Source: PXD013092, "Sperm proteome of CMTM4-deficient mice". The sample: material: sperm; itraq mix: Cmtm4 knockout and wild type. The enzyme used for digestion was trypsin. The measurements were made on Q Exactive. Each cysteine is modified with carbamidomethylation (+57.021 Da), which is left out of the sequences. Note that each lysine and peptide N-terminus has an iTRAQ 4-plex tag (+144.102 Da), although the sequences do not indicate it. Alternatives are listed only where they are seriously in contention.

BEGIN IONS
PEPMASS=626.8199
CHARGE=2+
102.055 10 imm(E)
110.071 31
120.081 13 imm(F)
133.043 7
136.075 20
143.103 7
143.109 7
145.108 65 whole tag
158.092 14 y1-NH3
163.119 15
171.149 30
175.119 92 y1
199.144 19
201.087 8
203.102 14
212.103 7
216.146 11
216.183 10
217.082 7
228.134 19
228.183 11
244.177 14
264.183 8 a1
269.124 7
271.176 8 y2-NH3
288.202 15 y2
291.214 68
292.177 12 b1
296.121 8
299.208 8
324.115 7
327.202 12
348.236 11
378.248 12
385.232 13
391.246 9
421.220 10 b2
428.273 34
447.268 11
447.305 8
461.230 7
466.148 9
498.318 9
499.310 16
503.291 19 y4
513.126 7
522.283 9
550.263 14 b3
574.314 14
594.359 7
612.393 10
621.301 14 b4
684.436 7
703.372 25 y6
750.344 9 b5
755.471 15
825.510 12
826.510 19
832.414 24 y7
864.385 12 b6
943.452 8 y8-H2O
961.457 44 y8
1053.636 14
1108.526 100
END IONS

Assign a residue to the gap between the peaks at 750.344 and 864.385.
Taking the difference yields 114.041, in agreement with asparagine (N), residue mass 114.043.

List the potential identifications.
1) FEEAENTLR (0.99)

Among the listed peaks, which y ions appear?
y1, y2, y4, y6, y7 and y8.

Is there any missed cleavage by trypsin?
No.